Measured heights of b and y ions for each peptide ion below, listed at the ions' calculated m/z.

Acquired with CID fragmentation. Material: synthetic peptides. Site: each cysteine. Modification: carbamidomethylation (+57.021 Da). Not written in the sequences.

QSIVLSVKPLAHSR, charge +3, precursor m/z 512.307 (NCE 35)
175.119 → 2 (y1+); 200.109 → 2 (y3++)
216.098 → 3 (b2+); 235.627 → 1 (y4++)
262.151 → 3 (y2+); 292.169 → 1 (y5++)
329.182 → 3 (b3+); 340.696 → 61 (y6++)
399.210 → 9 (y3+); 404.743 → 21 (y7++)
428.250 → 6 (b4+); 428.269 → 6 (b8++)
454.277 → 14 (y8++); 470.247 → 15 (y4+)
476.795 → 2 (b9++); 497.793 → 100 (y9++)
533.337 → 1 (b10++); 541.334 → 2 (b5+)
554.335 → 95 (y10++); 568.856 → 1 (b11++)
583.331 → 7 (y5+); 603.870 → 53 (y11++)
628.366 → 4 (b6+); 637.385 → 5 (b12++)
660.411 → 27 (y12++); 680.384 → 92 (y6+)
703.928 → 11 (y13++); 727.435 → 2 (b7+)
808.479 → 3 (y7+); 855.530 → 1 (b8+)
907.547 → 1 (y8+); 994.579 → 1 (y9+)
1065.667 → 1 (b10+); 1107.663 → 1 (y10+)

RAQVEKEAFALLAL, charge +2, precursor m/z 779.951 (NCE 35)
228.146 → 1 (b2+); 316.223 → 1 (y3+)
356.204 → 8 (b3+); 421.230 → 2 (b7++)
429.307 → 2 (y4+); 455.272 → 19 (b4+)
456.749 → 7 (b8++); 488.297 → 4 (y9++)
500.344 → 1 (y5+); 530.283 → 2 (b9++)
565.801 → 9 (b10++); 584.315 → 38 (b5+)
622.343 → 65 (b11++); 647.413 → 3 (y6+)
666.382 → 3 (y12++); 678.885 → 98 (b12++)
712.410 → 17 (b6+); 714.404 → 100 (b13++)
718.450 → 1 (y7+); 841.453 → 24 (b7+)
847.492 → 1 (y8+); 912.490 → 25 (b8+)
975.587 → 3 (y9+); 1059.558 → 14 (b9+)
1104.630 → 1 (y10+); 1130.595 → 12 (b10+)
1203.698 → 1 (y11+); 1243.679 → 7 (b11+)
1331.757 → 1 (y12+); 1356.763 → 1 (b12+)
1402.794 → 1 (y13+); 1427.801 → 1 (b13+)

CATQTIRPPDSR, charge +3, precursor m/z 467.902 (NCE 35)
175.119 → 9 (y1+); 189.093 → 1 (y3++)
232.075 → 22 (b2+); 262.151 → 73 (y2+)
286.145 → 3 (y5++); 333.123 → 6 (b3+)
364.196 → 13 (y6++); 377.178 → 3 (y3+)
416.211 → 10 (b7++); 420.738 → 16 (y7++)
461.181 → 93 (b4+); 471.262 → 2 (y8++)
474.231 → 1 (y4+); 513.263 → 3 (b9++)
535.291 → 19 (y9++); 562.229 → 32 (b5+)
570.777 → 90 (b10++); 571.283 → 50 (y5+)
585.815 → 100 (y10++); 614.293 → 6 (b11++)
621.333 → 13 (y11++); 675.313 → 6 (b6+)
727.385 → 1 (y6+); 831.414 → 13 (b7+)
840.469 → 1 (y7+); 1025.520 → 1 (b9+)

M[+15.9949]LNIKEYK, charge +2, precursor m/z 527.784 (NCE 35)
147.113 → 1 (y1+); 261.127 → 11 (b2+)
284.160 → 1 (y4++); 308.678 → 1 (b5++)
310.176 → 93 (y2+); 373.199 → 1 (b6++)
375.170 → 9 (b3+); 397.724 → 2 (y6++)
439.219 → 10 (y3+); 454.266 → 2 (y7++)
454.731 → 2 (b7++); 488.254 → 15 (b4+)
567.314 → 11 (y4+); 616.349 → 4 (b5+)
680.398 → 10 (y5+); 745.391 → 100 (b6+)
794.441 → 30 (y6+); 907.525 → 3 (y7+)
908.455 → 16 (b7+)

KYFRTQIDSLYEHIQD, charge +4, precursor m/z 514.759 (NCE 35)
199.117 → 1 (b4+++); 220.121 → 1 (b3++)
262.103 → 1 (y2+); 292.166 → 1 (b2+)
298.171 → 1 (b4++); 313.180 → 1 (b7+++)
321.148 → 1 (y5++); 348.695 → 1 (b5++)
351.522 → 1 (b8+++); 375.187 → 1 (y3+)
380.533 → 5 (b9+++); 402.680 → 8 (y6++)
412.724 → 2 (b6++); 418.228 → 3 (b10+++)
439.234 → 2 (b3+); 459.222 → 1 (y7++)
469.266 → 1 (b7++); 472.582 → 6 (b11+++)
502.738 → 6 (y8++); 512.246 → 1 (y4+)
526.780 → 1 (b8++); 560.251 → 1 (y9++)
561.283 → 8 (b13+++); 570.296 → 14 (b9++)
595.335 → 1 (b4+); 598.977 → 16 (b14+++)
616.793 → 1 (y10++); 626.838 → 53 (b10++)
641.664 → 100 (b15+++); 680.823 → 1 (y11++)
696.383 → 4 (b5+); 708.370 → 7 (b11++)
731.346 → 1 (y12++); 804.352 → 6 (y6+)
809.397 → 1 (y13++); 824.441 → 1 (b6+)
841.420 → 1 (b13++); 897.962 → 1 (b14++)
917.436 → 1 (y7+); 937.525 → 1 (b7+)
961.992 → 1 (b15++); 1004.468 → 1 (y8+)
1052.552 → 1 (b8+)